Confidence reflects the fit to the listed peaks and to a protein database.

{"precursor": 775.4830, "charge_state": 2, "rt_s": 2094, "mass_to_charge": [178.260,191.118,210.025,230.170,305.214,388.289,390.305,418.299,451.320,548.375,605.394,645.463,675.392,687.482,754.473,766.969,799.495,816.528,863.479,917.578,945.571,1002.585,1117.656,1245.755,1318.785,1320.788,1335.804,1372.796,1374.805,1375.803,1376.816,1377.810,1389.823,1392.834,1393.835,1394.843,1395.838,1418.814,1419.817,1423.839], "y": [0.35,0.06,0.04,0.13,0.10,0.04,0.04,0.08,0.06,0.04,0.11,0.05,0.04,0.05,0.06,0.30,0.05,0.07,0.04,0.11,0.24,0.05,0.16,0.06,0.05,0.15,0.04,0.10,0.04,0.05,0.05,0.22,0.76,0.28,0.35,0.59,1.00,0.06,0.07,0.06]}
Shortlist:
* (+304.21)-ILREEGPK(+304.21), high
Mods: a TMTpro tag on the N-terminus and a TMTpro tag on K8; Chemical formula: C57[13C]14H122N14[15N]4O19; Error: +1.9 ppm; Share of listed intensity explained: 22%; From protein: Electrogenic aspartate/glutamate antiporter SLC25A13, mitochondrial (Slc25a13, Q9QXX4); Location: 570-577; Protein's organism: Mus musculus
Marked peaks:
- cleaved tag, 305.214
- a1, 390.305
- b1, 418.299
- y1, 451.320
- y2, 548.375
- y3, 605.394
- b3, 687.482
- parent-17^2, 766.969
- b4-17, 799.495
- b4, 816.528
- y5, 863.479
- a5, 917.578
- b5, 945.571
- b6, 1002.585

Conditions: This sample is of Mus musculus origin. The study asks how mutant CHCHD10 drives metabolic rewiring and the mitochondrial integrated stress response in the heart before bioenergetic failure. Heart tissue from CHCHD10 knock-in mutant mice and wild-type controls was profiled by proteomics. The sample: material: heart. Protease used: trypsin. Mass spectrometer Orbitrap Fusion Lumos, fragmentation HCD.